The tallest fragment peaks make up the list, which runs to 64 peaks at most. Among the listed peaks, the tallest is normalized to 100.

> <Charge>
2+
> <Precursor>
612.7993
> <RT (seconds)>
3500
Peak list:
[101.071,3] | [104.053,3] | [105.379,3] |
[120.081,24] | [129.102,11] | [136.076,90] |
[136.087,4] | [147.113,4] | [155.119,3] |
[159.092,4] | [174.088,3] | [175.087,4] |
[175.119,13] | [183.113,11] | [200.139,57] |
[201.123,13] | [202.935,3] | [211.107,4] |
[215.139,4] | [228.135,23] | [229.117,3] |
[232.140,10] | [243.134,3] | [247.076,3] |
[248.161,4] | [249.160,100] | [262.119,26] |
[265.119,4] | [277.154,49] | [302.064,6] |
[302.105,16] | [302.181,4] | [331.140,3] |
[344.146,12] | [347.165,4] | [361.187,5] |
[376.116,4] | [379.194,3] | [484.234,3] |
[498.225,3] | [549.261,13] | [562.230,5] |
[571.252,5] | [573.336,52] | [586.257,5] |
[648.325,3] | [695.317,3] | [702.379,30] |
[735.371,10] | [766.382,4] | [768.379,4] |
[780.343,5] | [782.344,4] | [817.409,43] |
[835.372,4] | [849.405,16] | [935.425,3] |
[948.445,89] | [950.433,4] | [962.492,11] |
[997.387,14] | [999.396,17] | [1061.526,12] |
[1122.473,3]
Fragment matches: y1 +R at 175.119, y5 at 573.336, y6 +E at 702.379, y7 +D at 817.409, y8 +M at 948.445, y9 +L at 1061.526, b2 +YL at 277.154, a2 at 249.160, int TV-H2O at 183.113, int TV at 201.123, int MD at 247.076, int MDE at 376.116, imm(M) at 104.053, imm(Y) at 136.076
Putative peptide: YLMDEPTTVR
Reliability: 0.99
Mods: none
Bond coverage: 6 of 9
Protein match: Osmotically inducible protein OsmC (BSQ49_06945, A0A3S6QUR0)
Protein positions: 26-35
Order taken from the database: P6-V9

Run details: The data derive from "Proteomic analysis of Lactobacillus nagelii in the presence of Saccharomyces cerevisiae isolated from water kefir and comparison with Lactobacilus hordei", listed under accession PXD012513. Sample conditions: organism: Liquorilactobacillus hordei; strain: TMW 1.1822; material: whole culture cells; treatment: none (single culture); time: 10 hour; medium: water kefir medium. Digestion enzyme: trypsin. Which instrument and fragmentation? Q Exactive HF and HCD.